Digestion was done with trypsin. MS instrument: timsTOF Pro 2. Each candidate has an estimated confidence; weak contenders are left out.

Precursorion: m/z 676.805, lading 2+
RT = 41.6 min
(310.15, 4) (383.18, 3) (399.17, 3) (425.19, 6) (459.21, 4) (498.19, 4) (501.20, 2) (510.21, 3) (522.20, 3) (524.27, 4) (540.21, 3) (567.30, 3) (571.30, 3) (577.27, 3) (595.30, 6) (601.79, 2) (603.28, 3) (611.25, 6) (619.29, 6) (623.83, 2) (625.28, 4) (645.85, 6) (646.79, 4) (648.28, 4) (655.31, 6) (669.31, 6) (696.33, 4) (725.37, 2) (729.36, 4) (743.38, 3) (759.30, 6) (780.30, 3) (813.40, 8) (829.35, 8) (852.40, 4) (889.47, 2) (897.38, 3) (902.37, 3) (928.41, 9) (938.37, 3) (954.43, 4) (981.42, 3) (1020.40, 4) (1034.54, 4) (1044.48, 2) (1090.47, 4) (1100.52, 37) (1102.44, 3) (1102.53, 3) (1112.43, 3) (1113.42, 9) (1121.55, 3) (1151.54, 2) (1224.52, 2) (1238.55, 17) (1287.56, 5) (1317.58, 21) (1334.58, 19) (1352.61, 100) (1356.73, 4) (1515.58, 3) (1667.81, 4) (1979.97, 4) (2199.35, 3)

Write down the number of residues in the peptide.
Number of residues: 12.

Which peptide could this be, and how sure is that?
DHGETAFAVYDK
Certainty: confident

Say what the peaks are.
1100.52 = y10, 928.41 = b9, 813.40 = y7, 829.35 = b8, 619.29 = y11 2+, 611.25 = b6, 595.30 = y5, 524.27 = y4, 522.20 = b5-H2O

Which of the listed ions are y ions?
y4, y5, y7, y10 and y11.

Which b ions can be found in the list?
b6, b8 and b9.